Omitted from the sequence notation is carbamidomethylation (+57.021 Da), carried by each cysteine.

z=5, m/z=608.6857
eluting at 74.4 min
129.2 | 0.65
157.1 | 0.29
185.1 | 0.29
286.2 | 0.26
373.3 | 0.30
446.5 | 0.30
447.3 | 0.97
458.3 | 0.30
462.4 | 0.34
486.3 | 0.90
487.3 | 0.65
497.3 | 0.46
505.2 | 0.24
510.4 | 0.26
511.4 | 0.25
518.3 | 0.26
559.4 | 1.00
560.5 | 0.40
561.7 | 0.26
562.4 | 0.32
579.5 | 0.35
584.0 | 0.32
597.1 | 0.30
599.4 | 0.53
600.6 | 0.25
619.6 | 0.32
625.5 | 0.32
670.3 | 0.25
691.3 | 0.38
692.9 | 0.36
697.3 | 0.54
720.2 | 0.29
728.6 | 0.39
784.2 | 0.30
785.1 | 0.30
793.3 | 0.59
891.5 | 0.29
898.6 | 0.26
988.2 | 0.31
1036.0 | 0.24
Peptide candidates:
- RFS[Phospho]IIAGGSPSSSQEAFDSHGNTEHGRK (secure)
Modified residues: phosphorylation on S3
Organism: Saccharomyces cerevisiae
Residues whose order the peaks leave open: R1-I5, A6-S9, P10-S12, S13-Q14, E15-A16, D18-S19, G21-E24, H25-K28
Fragment annotation:
129.2 | 0.65 [a1 or y1-18]
157.1 | 0.29 [?]
185.1 | 0.29 [?]
286.2 | 0.26 [b2-18 or y2-17]
373.3 | 0.30 [b3-98]
446.5 | 0.30 [?]
447.3 | 0.97 [?]
458.3 | 0.30 [?]
462.4 | 0.34 [?]
486.3 | 0.90 [b4-98]
487.3 | 0.65 [?]
497.3 | 0.46 [y4]
505.2 | 0.24 [?]
510.4 | 0.26 [?]
511.4 | 0.25 [?]
518.3 | 0.26 [y9^2]
559.4 | 1.00 [?]
560.5 | 0.40 [?]
561.7 | 0.26 [?]
562.4 | 0.32 [?]
579.5 | 0.35 [?]
584.0 | 0.32 [?]
597.1 | 0.30 [?]
599.4 | 0.53 [b5-98]
600.6 | 0.25 [y16^3]
619.6 | 0.32 [y11^2]
625.5 | 0.32 [?]
670.3 | 0.25 [b6-98]
691.3 | 0.38 [y19^3]
692.9 | 0.36 [y12^2]
697.3 | 0.54 [b5]
720.2 | 0.29 [?]
728.6 | 0.39 [b14^2]
784.2 | 0.30 [?]
785.1 | 0.30 [?]
793.3 | 0.59 [y14^2 or b15^2]
891.5 | 0.29 [y16-18^2]
898.6 | 0.26 [y8]
988.2 | 0.31 [?]
1036.0 | 0.24 [y19^2]

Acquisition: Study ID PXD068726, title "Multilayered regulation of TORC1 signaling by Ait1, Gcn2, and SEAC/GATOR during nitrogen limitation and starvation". Taxon: Saccharomyces cerevisiae. The protease used was trypsin. The instrument in this experiment was Orbitrap Fusion Lumos. Fragment m/z values are accurate only to about 0.5.